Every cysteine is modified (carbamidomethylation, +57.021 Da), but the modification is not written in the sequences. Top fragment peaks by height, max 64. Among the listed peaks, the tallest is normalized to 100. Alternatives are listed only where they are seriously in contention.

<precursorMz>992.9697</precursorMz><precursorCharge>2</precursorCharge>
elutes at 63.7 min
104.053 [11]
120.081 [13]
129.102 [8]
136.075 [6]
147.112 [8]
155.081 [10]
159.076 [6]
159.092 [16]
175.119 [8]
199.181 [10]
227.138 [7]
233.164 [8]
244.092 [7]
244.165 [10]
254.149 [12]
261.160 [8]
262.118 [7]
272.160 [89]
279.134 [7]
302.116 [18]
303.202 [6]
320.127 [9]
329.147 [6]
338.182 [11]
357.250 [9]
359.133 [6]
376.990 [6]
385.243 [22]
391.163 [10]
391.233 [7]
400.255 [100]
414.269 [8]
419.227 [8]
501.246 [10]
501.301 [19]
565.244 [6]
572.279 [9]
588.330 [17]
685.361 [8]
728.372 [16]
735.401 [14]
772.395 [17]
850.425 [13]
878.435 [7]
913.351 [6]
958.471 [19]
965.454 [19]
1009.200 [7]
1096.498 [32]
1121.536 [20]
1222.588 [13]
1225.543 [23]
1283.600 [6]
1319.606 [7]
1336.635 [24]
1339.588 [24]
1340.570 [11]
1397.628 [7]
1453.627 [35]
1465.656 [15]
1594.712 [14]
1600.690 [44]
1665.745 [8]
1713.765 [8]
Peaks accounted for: 147.11 = y1; 303.20 = y3; 400.26 = y4; 501.30 = y5; 588.33 = y6; 735.40 = y7; 850.43 = y8; 965.45 = y9; 1096.50 = y10; 1225.54 = y11; 1339.59 = y12; 1453.63 = y13; 1600.69 = y14; 1713.77 = y15; 159.08 = b2; 272.16 = b3; 385.24 = b4; 129.10 = y1-H2O; 254.15 = b3-H2O; 244.17 = a3; 357.25 = a4; 155.08 = internal PG; 233.16 = internal IF-CO; 244.09 = internal NE; 261.16 = internal IF; 262.12 = internal FN; 104.05 = imm(M); 120.08 = imm(F)
Best match: TGIIFNNEMDDFSTPGVK, 99%
Formula: C87H133N21O30S; Calculated mass: 1983.9248 Da; Mass error: +0.0 ppm; Share of listed intensity explained: 61%; Backbone bonds with an ion: 15 of 17; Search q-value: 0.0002; Order not shown by the fragments: T1-G2, G16-V17

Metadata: The biological material was derived from Actinia fragacea. The sample: extract: SDT buffer protein extract, trypsin digest. Digestion was done with trypsin. What were the spectra measured on? Q Exactive HF.